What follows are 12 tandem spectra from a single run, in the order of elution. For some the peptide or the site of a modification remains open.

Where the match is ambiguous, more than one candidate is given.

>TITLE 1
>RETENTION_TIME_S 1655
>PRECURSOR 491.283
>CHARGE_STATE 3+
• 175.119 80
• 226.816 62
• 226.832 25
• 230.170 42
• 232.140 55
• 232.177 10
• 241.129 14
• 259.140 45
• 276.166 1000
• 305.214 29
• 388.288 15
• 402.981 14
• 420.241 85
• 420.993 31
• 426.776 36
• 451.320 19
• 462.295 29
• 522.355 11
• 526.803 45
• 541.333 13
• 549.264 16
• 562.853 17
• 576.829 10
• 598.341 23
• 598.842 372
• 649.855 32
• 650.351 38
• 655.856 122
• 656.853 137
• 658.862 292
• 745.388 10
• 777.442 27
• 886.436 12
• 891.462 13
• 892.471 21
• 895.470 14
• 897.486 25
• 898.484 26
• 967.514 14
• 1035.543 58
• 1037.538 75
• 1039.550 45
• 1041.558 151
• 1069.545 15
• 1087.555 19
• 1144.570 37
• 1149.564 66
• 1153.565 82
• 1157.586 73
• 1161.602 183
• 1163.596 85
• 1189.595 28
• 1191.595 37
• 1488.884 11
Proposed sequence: [TMTpro]-DK[TMTpro]AGTDTR
Chance of being right: 85%
Close rivals: another sequence or form (15%)
Backbone bonds with an ion: 6 of 7 | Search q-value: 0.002
Assignments: y2+ 276.166, b6++ 598.842, b1+ 420.241, y1+ 175.119, y2-NH3+ 259.140, y7++ 526.803, b2++ 426.776, b3++ 462.295, intact tag 305.214, y5+ 549.264, b5++ 541.333

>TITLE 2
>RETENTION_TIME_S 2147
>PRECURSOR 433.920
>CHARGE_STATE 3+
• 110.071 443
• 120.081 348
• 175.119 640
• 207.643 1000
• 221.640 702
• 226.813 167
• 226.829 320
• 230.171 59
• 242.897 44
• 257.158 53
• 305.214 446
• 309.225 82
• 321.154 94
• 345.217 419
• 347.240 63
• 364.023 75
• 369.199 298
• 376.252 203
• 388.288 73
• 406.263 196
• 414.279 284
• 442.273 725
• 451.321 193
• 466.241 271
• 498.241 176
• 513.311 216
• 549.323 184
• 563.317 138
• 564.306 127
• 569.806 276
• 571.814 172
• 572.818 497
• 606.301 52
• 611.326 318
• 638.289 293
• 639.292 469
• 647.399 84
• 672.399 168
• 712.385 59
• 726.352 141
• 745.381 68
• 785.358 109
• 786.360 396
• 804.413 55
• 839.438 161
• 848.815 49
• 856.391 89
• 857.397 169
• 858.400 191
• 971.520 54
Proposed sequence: [TMTpro]-RLDIEGHR
Chance of being right: 95%
Close rivals: none
Backbone bonds with an ion: 6 of 7 | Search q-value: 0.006
Assignments: y1+ 175.119, intact tag 305.214, imm(H) 110.071, b3++ 345.217, y5+ 611.326, y3+ 369.199, y4+ 498.241, b3-NH3+ 672.399, y7+ 839.438, y6+ 726.352, b7++ 563.317
Probably mixed in: [TMTpro]-HAFGDQYR/3 at m/z 433.22, with y3+ 466.241, b2+ 513.311, y5+ 638.289, y6+ 785.358, y7+ 856.391

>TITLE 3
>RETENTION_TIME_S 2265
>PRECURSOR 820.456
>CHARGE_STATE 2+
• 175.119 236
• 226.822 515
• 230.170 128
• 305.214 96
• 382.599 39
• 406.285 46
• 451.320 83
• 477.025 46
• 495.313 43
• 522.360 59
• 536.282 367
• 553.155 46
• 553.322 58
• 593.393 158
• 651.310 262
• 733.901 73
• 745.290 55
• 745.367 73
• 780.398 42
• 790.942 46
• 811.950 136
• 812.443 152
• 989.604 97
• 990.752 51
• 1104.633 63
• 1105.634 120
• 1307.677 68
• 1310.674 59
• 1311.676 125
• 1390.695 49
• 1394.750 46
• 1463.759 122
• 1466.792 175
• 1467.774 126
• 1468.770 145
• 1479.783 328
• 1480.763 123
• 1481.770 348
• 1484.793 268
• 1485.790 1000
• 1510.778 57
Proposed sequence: [TMTpro]-K[TMTpro]HDDFVDR
Chance of being right: 85%
Close rivals: another sequence or form (15%)
Backbone bonds with an ion: 3 of 7 | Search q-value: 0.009
Assignments: y4+ 536.282, y5+ 651.310, y1+ 175.119, precursor-NH3++ 811.950, b3+ 989.604, intact tag 305.214, b4+ 1104.633

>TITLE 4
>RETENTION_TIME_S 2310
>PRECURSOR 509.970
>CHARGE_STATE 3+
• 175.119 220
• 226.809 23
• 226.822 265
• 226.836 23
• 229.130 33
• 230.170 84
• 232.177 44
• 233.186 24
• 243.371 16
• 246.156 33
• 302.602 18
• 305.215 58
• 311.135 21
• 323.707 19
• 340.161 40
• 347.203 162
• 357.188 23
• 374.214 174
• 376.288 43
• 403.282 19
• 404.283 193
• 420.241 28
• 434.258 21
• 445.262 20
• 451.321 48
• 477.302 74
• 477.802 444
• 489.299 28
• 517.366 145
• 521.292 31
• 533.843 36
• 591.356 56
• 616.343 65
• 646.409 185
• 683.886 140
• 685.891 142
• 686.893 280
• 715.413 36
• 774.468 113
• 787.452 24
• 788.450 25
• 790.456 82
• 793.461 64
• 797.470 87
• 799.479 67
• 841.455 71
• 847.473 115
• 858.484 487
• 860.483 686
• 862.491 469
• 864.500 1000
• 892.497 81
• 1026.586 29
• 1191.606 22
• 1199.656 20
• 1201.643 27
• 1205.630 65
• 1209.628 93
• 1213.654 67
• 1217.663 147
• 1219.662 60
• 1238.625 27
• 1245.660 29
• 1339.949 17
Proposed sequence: [TMTpro]-ESIK[TMTpro]DTAR
Chance of being right: 85%
Close rivals: another sequence or form (15%)
Backbone bonds with an ion: 6 of 7 | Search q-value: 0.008
Assignments: y1+ 175.119, y3+ 347.203, intact tag 305.215, b5++ 591.356, b4++ 533.843, y2-NH3+ 229.130, y2+ 246.156, b2+ 521.292, b1+ 434.258

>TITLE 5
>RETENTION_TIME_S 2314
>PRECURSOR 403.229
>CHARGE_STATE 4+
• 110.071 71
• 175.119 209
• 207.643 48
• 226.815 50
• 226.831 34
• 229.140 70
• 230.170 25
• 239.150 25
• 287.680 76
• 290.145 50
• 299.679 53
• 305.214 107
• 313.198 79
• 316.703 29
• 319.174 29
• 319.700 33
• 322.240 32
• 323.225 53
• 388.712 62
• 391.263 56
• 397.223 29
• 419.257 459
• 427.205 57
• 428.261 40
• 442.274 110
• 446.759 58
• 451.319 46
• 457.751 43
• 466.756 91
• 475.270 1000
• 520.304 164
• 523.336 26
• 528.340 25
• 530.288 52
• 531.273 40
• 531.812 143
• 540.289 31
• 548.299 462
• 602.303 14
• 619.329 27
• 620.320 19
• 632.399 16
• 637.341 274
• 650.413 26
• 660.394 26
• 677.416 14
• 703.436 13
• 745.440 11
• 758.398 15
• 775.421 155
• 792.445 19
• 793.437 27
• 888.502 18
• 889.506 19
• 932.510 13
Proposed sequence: [TMTpro]-NEIGVRPLHDR
Chance of being right: 90%
Close rivals: none
Backbone bonds with an ion: 10 of 10
Assignments: y8++ 475.270, b2+ 548.299, b1+ 419.257, y5+ 637.341, y1+ 175.119, a2+ 520.304, y9++ 531.812, intact tag 305.214, y8-NH3++ 466.756, internal GVR 313.198, imm(H) 110.071, y6-NH3++ 388.712, y7++ 446.759, y3+ 427.205, a1+ 391.263, b2-H2O+ 530.288, y2+ 290.145, b2-NH3+ 531.273, y4+ 540.289, y6++ 397.223, y5++ 319.174, y5-H2O+ 619.329, y6+ 793.437, y5-NH3+ 620.320, y8-NH3+ 932.510

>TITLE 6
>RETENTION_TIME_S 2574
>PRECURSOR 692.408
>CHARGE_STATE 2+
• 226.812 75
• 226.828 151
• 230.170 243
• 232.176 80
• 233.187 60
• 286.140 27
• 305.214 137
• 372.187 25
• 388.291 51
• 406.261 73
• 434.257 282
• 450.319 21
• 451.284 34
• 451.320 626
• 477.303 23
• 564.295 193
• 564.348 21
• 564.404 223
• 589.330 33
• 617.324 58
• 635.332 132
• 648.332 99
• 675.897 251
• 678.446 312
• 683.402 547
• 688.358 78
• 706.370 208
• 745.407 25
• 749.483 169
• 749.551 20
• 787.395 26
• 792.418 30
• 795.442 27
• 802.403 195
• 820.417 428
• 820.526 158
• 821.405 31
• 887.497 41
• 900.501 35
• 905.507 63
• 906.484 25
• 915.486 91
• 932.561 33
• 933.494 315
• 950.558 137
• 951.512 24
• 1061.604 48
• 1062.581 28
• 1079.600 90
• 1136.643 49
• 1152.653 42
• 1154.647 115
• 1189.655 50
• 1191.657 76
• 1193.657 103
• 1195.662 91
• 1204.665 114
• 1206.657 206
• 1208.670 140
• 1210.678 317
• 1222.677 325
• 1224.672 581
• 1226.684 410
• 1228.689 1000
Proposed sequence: [TMTpro]-ENSANIK[TMTpro]
Chance of being right: 25%
Close rivals: another sequence or form (75%)
Assignments: y1+ 451.320, precursor-H2O++ 683.402, b5+ 820.417, b6+ 933.494, y3+ 678.446, b1+ 434.257, y2+ 564.404, b4+ 706.370, b5-H2O+ 802.403, y4+ 749.483, intact tag 305.214, y6+ 950.558, b3+ 635.332, b6-H2O+ 915.486, b4-H2O+ 688.358, a1+ 406.261, b3-H2O+ 617.324, a5+ 792.418

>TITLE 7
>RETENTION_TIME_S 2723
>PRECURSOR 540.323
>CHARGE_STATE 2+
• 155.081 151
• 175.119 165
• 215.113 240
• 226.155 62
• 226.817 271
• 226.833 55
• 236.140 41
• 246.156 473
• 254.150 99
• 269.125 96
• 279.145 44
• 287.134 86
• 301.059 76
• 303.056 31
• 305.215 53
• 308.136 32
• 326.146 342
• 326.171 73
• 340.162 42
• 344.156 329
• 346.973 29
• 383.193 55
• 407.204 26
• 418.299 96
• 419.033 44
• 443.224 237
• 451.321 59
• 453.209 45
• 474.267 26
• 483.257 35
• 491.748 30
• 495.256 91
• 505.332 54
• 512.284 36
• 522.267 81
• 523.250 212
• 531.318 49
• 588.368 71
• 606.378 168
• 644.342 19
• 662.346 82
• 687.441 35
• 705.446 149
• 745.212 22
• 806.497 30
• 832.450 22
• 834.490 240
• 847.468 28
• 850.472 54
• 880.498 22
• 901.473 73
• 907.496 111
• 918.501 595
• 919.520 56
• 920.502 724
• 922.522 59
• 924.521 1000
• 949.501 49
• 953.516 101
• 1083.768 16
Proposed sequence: [TMTpro]-LSTVEAR
Chance of being right: 85%
Close rivals: another sequence or form (15%)
Backbone bonds with an ion: 6 of 6 | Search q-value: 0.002
Assignments: y2+ 246.156, b5+ 834.490, b3+ 606.378, y1+ 175.119, b4+ 705.446, b1+ 418.299, y6+ 662.346, b3-H2O+ 588.368, b2+ 505.332, intact tag 305.215, precursor-H2O++ 531.318, b4-H2O+ 687.441, a5+ 806.497, y4+ 474.267, y6-H2O+ 644.342

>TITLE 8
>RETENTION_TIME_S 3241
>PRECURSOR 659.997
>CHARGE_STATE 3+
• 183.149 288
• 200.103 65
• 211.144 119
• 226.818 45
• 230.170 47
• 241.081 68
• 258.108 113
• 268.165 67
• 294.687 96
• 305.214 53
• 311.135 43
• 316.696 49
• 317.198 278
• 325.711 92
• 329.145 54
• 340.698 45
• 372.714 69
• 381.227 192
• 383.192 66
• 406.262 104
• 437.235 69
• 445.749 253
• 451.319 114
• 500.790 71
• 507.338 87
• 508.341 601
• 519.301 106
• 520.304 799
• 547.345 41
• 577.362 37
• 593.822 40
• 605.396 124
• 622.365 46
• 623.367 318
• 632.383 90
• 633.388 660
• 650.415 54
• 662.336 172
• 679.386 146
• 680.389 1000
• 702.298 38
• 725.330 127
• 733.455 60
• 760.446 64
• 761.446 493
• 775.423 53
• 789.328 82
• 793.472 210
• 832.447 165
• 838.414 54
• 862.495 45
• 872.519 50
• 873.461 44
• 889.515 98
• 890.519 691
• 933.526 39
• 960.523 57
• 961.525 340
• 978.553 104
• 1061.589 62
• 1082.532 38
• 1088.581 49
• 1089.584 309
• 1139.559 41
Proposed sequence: [TMTpro]-NQDLGPFISHEM[Oxidation]NR
Chance of being right: 90%
Close rivals: none
Backbone bonds with an ion: 5 of 13 | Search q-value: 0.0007
Assignments: b3+ 662.336, b5+ 832.447, y6-CH4SO+ 725.330, y6+ 789.328, y7-CH4SO+ 838.414, b4+ 775.423, intact tag 305.214, y10-CH4SO+ 1139.559, y9-CH4SO+ 1082.532, y5+ 702.298

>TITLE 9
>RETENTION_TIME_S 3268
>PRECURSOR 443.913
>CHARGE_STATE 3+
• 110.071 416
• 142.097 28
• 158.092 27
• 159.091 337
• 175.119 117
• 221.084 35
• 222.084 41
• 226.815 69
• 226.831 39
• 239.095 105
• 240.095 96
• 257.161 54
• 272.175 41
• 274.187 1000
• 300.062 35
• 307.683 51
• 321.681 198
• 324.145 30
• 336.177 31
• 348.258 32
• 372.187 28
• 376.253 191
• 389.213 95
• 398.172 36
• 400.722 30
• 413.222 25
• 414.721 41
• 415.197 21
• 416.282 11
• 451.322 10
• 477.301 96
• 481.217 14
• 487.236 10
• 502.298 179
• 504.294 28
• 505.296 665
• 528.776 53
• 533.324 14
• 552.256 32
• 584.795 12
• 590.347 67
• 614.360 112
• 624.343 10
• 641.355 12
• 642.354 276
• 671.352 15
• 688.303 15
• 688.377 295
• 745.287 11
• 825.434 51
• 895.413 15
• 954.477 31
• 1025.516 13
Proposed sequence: none found

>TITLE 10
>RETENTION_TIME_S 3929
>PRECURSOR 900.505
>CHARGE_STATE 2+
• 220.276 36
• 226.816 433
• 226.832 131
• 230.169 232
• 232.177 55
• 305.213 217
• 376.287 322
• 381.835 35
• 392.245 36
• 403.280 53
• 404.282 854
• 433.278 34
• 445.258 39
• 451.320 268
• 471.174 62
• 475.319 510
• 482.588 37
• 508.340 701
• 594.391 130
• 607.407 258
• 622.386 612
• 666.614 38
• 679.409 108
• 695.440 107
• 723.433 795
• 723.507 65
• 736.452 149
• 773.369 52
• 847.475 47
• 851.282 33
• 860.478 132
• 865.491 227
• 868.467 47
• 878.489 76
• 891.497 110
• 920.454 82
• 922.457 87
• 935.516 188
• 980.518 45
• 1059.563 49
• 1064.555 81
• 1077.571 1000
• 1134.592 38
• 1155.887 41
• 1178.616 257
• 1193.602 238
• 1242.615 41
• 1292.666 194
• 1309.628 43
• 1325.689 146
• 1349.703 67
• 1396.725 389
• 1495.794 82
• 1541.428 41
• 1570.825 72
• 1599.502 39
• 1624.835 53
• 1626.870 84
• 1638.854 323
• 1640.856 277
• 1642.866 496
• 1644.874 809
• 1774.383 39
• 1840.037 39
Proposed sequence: [TMTpro]-VAFTPDEEVGK[TMTpro]
Chance of being right: 99%
Close rivals: none
Backbone bonds with an ion: 10 of 10 | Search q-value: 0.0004
Assignments: y7+ 1077.571, b1+ 404.282, b4+ 723.433, y2+ 508.340, b3+ 622.386, b2+ 475.319, y10+ 1396.725, a1+ 376.287, y1+ 451.320, y3+ 607.407, y8+ 1178.616, b8+ 1193.602, y5+ 865.491, intact tag 305.213, b9+ 1292.666, b6+ 935.516, y4+ 736.452, y9+ 1325.689, a3+ 594.391, precursor-H2O++ 891.497, a4+ 695.440, b7+ 1064.555, internal PDEE 471.174, y7-H2O+ 1059.563, y5-H2O+ 847.475, y6+ 980.518

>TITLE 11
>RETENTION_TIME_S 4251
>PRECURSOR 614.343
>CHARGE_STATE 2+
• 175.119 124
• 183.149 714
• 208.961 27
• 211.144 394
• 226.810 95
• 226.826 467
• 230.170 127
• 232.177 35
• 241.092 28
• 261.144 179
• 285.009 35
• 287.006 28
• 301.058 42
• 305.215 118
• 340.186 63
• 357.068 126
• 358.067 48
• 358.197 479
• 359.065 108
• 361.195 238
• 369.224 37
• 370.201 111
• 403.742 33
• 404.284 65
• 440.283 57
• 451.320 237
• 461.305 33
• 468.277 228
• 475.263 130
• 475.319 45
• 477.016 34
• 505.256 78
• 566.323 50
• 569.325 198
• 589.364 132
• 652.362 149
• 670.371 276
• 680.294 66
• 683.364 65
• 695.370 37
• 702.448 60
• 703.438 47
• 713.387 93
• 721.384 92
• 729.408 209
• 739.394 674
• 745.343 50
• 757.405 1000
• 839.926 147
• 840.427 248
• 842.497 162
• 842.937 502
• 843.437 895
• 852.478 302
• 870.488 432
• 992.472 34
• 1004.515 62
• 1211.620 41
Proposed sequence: [TMTpro]-YTTSLPIE
Chance of being right: 90%
Close rivals: none
Backbone bonds with an ion: 6 of 7 | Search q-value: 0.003
Assignments: b4+ 757.405, b4-H2O+ 739.394, y3+ 358.197, b5+ 870.488, b5-H2O+ 852.478, b3+ 670.371, b1+ 468.277, a4+ 729.408, b2+ 569.325, y2+ 261.144, a5+ 842.497, b3-H2O+ 652.362, intact tag 305.215, y3-H2O+ 340.186, a1+ 440.283

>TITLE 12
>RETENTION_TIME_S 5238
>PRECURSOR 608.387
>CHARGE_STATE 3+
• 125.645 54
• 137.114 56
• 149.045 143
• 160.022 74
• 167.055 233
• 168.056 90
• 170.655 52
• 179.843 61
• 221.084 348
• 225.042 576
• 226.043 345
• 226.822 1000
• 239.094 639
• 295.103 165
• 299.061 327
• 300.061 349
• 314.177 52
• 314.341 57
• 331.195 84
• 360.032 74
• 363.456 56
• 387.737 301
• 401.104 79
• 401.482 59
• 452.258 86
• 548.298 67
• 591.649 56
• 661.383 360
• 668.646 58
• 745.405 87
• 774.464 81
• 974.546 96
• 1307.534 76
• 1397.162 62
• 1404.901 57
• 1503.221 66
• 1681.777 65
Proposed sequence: [TMTpro]-QDLISVVLSK[TMTpro]I
Chance of being right: 45%
Close rivals: another sequence or form (55%)
Assignments: b3+ 661.383, b4+ 774.464, b2+ 548.298

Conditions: Cleaved with trypsin. Measured on Orbitrap Fusion Lumos.